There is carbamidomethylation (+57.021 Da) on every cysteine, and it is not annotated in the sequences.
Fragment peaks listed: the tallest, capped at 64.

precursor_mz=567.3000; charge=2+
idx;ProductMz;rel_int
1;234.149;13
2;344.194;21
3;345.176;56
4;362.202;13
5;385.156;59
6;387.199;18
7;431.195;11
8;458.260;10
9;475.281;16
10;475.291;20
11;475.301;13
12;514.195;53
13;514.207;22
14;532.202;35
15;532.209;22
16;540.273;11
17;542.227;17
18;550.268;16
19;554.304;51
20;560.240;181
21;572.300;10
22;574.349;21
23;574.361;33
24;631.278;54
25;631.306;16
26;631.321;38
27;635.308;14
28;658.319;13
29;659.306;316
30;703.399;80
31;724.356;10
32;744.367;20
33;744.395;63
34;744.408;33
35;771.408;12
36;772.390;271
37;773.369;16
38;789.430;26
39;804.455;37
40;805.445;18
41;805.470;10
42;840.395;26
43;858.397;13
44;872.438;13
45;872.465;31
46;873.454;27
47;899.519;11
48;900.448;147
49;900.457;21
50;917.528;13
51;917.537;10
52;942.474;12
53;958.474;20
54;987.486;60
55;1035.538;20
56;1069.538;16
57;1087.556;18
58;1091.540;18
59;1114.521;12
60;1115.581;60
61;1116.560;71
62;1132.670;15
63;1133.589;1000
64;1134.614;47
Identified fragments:
- y2, 234.15
- y3-H2O, 344.19
- y3-NH3, 345.18
- y3, 362.20
- b4, 431.20
- y4-NH3, 458.26
- y4, 475.29
- b5-H2O, 542.23
- b5, 560.24
- y5, 574.36
- b6, 659.31
- y6, 703.40
- a7, 744.40
- b7, 772.39
- y7, 804.46
- y8-H2O, 899.52
- b8, 900.45
- y8, 917.53
- b9, 987.49
- precursor, 1133.59
Best candidate: M[Oxidation]S[Dehydrated]LTEVLQSK
Chance of being right: 85%
Molecular formula: C48H84N12O17S
Calculated monoisotopic mass: 1132.5798 Da
Bond coverage: 8 of 9
Residues the ladder does not order: M1-S2

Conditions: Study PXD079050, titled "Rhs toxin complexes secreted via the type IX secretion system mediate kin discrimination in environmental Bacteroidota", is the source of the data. The sample analysed here came from Chryseobacterium nematophagum. Sample details: material: culture supernatant (secreted proteins); time: overnight culture; extract: TCA precipitation. Digestion: trypsin. For these measurements the instrument was timsTOF HT.